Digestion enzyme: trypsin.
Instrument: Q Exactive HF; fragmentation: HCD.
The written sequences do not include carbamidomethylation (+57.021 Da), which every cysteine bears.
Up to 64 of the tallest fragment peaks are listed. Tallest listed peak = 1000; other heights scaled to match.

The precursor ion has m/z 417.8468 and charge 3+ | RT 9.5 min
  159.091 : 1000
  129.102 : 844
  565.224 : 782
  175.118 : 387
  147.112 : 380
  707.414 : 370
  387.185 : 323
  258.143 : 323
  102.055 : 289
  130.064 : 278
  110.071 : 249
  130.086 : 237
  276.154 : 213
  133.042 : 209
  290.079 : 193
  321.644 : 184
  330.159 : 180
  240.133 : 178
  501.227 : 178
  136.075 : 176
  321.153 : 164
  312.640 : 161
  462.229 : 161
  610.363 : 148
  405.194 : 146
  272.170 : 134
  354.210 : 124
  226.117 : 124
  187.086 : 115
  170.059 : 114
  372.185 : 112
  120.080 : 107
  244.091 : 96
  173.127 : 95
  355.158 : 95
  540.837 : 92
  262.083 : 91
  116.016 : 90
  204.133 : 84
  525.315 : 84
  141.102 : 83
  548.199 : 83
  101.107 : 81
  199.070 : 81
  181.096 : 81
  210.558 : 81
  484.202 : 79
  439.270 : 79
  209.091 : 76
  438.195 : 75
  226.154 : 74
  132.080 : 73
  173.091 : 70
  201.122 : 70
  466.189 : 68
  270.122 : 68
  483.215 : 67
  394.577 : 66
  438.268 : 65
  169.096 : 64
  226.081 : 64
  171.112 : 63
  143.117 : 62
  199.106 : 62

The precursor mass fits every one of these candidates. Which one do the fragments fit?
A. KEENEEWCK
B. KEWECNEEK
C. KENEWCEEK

C
Matched b and y ions stand at 4 for A, 4 for B and 7 for C.

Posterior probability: 99%
Matched peaks: {"a1": 101.107, "immonium E": 102.055, "y1-H2O": 129.102, "y1-NH3": 130.086, "immonium C(cam)": 133.042, "y1": 147.112, "immonium W": 159.091, "b2-H2O": 240.133, "b2": 258.143, "y2": 276.154, "b3-NH3": 355.158, "b3": 372.185, "y3-H2O": 387.185, "y3": 405.194, "b4-H2O": 483.215, "b4-NH3": 484.202, "b4": 501.227, "y4-NH3": 548.199, "y4": 565.224}